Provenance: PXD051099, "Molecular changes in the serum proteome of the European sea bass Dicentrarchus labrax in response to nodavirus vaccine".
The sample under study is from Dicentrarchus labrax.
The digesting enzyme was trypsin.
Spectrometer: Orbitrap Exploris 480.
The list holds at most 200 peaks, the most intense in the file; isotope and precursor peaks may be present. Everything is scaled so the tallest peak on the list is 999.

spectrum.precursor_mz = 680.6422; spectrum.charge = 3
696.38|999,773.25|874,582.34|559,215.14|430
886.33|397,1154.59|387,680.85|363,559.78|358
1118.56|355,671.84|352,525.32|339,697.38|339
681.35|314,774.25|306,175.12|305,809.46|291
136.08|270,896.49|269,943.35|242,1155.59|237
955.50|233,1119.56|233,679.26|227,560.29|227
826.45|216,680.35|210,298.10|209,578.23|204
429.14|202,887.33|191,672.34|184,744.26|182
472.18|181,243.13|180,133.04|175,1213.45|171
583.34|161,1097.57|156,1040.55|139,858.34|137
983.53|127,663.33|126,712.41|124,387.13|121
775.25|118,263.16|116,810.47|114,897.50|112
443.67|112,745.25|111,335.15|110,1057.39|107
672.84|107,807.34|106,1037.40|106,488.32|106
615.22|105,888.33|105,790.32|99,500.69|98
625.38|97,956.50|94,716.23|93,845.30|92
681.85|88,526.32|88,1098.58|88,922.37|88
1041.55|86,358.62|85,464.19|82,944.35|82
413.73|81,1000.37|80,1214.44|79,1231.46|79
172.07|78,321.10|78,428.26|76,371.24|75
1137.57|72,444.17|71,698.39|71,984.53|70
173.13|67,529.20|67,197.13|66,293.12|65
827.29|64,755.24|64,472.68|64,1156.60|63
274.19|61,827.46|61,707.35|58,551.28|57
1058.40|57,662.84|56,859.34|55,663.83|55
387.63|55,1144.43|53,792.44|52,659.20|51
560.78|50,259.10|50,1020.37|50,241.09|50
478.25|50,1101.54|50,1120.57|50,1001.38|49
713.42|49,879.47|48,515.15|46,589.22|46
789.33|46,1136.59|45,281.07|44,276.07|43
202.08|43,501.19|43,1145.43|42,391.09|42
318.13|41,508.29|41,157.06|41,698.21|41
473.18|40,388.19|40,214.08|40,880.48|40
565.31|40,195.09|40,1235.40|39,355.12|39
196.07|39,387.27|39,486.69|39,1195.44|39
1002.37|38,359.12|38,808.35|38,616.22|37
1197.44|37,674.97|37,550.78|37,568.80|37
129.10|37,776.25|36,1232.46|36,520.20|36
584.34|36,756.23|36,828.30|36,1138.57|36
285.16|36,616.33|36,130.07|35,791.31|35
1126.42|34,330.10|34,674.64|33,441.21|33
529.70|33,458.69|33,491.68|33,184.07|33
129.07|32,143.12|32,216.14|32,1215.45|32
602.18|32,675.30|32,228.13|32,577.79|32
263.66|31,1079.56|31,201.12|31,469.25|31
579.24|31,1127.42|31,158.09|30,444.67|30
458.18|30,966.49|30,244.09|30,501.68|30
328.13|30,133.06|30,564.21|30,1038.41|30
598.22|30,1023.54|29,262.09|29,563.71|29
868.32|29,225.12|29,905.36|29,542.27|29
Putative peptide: HGC(+57.02)C(+57.02)SGGGLGGGSSINGPGPVR
ID confidence: 0.99
Lower-ranked matches: -
Modified residues: carbamidomethylation on C3 and carbamidomethylation on C4 | Calculated mass: 2038.9061 Da | Precursor error: -0.7 ppm | Protein: Inter-alpha-trypsin inhibitor heavy chain 2 (itih2, A0A8C4NZU9) | Residues: 656-677 | Residues the ladder does not order: H1-G2
Assignments: 696.38 is y7 | 773.25 is b8 | 582.34 is y6 | 886.33 is b9 | 1154.59 is y13 | 525.32 is y5 | 697.38 is y7 isotope | 774.25 is b8 isotope | 175.12 is y1 | 809.46 is y8 | 896.49 is y9 | 943.35 is b10 | 1155.59 is y13 isotope | 887.33 is b9 isotope | 472.18 is b10^2 | 133.04 is imm C(cam) | 1213.45 is b14-H2O | 583.34 is y6 isotope | 1097.57 is y12 | 1040.55 is y11 | 858.34 is a9 | 983.53 is y10 | 387.13 is b8^2 | 775.25 is b8 2nd isotope | 263.16 is y5^2 | 810.47 is y8 isotope | 897.50 is y9 isotope | 443.67 is b9^2 | 745.25 is a8 | 1057.39 is b12 | 888.33 is b9 2nd isotope | 500.69 is b11^2 | 716.23 is b7 | 526.32 is y5 isotope | 1098.58 is y12 isotope | 1041.55 is y11 isotope | 358.62 is b7^2 | 944.35 is b10 isotope | 1000.37 is b11 | 1214.44 is b14-H2O isotope | 1231.46 is b14 | 172.07 is internal NG | 321.10 is b6-H2O^2 | 428.26 is y4 | 371.24 is y3 | 1137.57 is y13-NH3 | 444.17 is b9^2 isotope | 698.39 is y7 2nd isotope | 984.53 is y10 isotope | 173.13 is internal SI-CO | 529.20 is b12^2 | 197.13 is internal PV | 755.24 is b8-H2O | 472.68 is b10^2 isotope | 1156.60 is y13 2nd isotope | 274.19 is y2 | 1058.40 is b12 isotope | 859.34 is a9 isotope | 387.63 is b8^2 isotope | 1144.43 is b13 | 792.44 is y8-NH3 | 659.20 is b6 | 259.10 is internal SGGG | 1001.38 is b11 isotope | 879.47 is y9-NH3 | 515.15 is b4 | 1136.59 is y13-H2O | 202.08 is internal SGG | 501.19 is b11^2 isotope | 1145.43 is b13 isotope | 508.29 is y5-NH3 | 698.21 is b7-H2O | 473.18 is b10^2 2nd isotope | 880.48 is y9-NH3 isotope | 565.31 is y6-NH3 | 195.09 is b2 | 355.12 is b3 | 359.12 is b7^2 isotope | 674.97 is precursor-H2O^3 isotope | 568.80 is y13-H2O^2 | 776.25 is b8 3rd isotope | 1232.46 is b14 isotope | 520.20 is b12-H2O^2 | 584.34 is y6 2nd isotope | 1138.57 is y13-NH3 isotope | 285.16 is internal ING | 1126.42 is b13-H2O | 330.10 is b6^2 | 674.64 is precursor-H2O^3 | 529.70 is b12^2 isotope | 491.68 is b11-H2O^2 | 184.07 is internal SGG-H2O | 1215.45 is b14-H2O 2nd isotope | 602.18 is b5 | 675.30 is precursor-H2O^3 2nd isotope | 228.13 is internal IN | 577.79 is y13^2 | 263.66 is y5^2 isotope | 1079.56 is y12-H2O | 201.12 is internal SI | 1127.42 is b13-H2O isotope | 158.09 is y1-NH3 | 444.67 is b9^2 2nd isotope | 966.49 is y10-NH3 | 564.21 is b13-H2O^2 isotope | 563.71 is b13-H2O^2 | 868.32 is b9-H2O
Probable co-eluting peptide: C(+57.02)HMWETC(+57.02)DDQTNEC(+57.02)R, charge 3, m/z 681.25; its peaks: 298.10 is b2 | 335.15 is y2 | 429.14 is b3 | 464.19 is y3 | 578.23 is y4 | 615.22 is b4 | 744.26 is b5 | 807.34 is y6 | 845.30 is b6 | 922.37 is y7 | 1037.40 is y8 | 1235.40 is b9